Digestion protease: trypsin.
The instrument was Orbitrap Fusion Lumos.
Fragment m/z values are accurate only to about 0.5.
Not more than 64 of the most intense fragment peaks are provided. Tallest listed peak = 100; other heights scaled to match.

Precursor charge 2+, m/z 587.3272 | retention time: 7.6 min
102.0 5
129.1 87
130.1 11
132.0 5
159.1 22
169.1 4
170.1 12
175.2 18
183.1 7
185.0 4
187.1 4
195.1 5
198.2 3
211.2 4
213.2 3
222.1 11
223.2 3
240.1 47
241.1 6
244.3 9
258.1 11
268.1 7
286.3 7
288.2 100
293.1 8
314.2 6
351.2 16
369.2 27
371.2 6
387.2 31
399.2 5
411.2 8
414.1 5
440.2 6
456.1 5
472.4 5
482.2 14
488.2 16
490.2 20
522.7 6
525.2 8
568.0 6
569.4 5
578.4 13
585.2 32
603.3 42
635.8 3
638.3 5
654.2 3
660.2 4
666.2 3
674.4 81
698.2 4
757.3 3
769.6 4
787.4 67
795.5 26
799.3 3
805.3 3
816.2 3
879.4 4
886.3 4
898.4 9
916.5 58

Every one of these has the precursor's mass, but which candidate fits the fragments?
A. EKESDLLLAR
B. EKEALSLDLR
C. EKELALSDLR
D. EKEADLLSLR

EKELALSDLR, option C. Matching the b and y ions to the spectrum gives 10 for A, 10 for B, 12 for C and 10 for D.

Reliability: 0.99
Peak annotations: 175.2 y1 +R, 288.2 y2 +L, 490.2 y4 +SD, 603.3 y5 +L, 674.4 y6 +A, 787.4 y7 +L, 916.5 y8 +E, 522.7 y9++ +K, 258.1 b2 +EK, 387.2 b3 +E, 886.3 b8, 293.1 y5-H2O++, 898.4 y8-H2O, 240.1 b2-H2O, 369.2 b3-H2O, 482.2 b4-H2O, 102.0 a1, 578.4 precursor-H2O++